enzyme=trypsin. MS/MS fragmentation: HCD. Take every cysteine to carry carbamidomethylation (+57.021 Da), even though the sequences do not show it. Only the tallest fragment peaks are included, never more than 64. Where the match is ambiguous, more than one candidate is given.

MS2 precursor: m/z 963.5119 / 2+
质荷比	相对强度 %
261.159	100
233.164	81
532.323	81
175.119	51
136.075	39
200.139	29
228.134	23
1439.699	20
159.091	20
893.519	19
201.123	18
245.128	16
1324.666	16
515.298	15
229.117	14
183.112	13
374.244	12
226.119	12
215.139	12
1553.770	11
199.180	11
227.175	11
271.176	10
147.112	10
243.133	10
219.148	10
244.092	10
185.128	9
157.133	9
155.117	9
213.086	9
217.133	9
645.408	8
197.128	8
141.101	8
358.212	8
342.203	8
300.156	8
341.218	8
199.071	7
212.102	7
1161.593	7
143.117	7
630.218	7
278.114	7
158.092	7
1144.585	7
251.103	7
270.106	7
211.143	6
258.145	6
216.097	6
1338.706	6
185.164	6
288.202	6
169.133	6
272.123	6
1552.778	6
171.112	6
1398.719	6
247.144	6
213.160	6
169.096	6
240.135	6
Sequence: LFILDYH(ox)DTFIPFLR
Confidence in the match: leaning
Labelled peaks: y(1) at 175.119 | y(2) at 288.202 | y(4) at 532.323 | y(5) at 645.408 | y(7) at 893.519 | y(9) at 1161.593 | y(10) at 1324.666 | y(11) at 1439.699 | y(12) at 1552.778 | b(2) at 261.159 | b(3) at 374.244 | y(1)-NH3 at 158.092 | y(2)-NH3 at 271.176 | y(4)-NH3 at 515.298 | y(9)-NH3 at 1144.585 | a(2) at 233.164 | int. IL-CO at 199.180 | int. LD-CO at 201.123 | int. IP at 211.143 | int. PF-CO at 217.133 | int. IL at 227.175 | int. LD at 229.117 | int. PF at 245.128 | int. ILD at 342.203 | int. FIP at 358.212 | Y immonium at 136.075